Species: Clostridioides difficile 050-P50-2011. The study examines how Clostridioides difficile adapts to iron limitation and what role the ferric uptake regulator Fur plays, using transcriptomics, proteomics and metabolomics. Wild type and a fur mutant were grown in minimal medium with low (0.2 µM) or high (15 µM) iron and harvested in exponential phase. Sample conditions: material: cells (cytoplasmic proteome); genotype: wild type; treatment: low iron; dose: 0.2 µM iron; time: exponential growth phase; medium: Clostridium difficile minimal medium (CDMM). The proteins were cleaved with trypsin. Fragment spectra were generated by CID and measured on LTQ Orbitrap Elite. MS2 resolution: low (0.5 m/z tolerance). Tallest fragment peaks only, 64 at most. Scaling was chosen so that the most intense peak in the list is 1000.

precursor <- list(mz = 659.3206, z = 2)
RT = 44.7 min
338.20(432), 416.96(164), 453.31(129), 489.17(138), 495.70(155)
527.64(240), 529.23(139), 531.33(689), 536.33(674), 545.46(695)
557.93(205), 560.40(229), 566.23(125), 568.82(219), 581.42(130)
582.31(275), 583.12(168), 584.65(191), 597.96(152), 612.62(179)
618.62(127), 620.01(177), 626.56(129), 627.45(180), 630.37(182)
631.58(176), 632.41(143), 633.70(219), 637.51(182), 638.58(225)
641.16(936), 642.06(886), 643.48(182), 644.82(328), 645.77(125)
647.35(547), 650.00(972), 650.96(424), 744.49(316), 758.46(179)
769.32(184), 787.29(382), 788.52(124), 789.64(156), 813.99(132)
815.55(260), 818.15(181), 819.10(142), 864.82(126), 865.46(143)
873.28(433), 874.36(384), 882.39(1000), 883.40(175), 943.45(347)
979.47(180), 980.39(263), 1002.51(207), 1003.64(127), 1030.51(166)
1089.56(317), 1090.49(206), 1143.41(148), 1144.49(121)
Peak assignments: 531.33 -> y4, 545.46 -> y9++, 560.40 -> b5, 630.37 -> y5, 650.00 -> prec-H2O++, 758.46 -> y6, 769.32 -> b7-H2O, 787.29 -> b7, 873.28 -> y7, 1002.51 -> y8, 1003.64 -> y8 M+1, 1030.51 -> b9, 1089.56 -> y9, 1090.49 -> y9 M+1, 1143.41 -> b10, 1144.49 -> b10 M+1
Assignment: DLSEDQVNELR (99%)
Precursor mass error: +4.4 ppm
Intensity explained: 29%
Backbone bonds with an ion: 8 of 10
Protein match: Small ribosomal subunit protein uS13 (rpsM, Q18CI0)
Position in protein: 47-57
Species: Clostridioides difficile
Order not fixed by the main ion series: D1-L2, N8-E9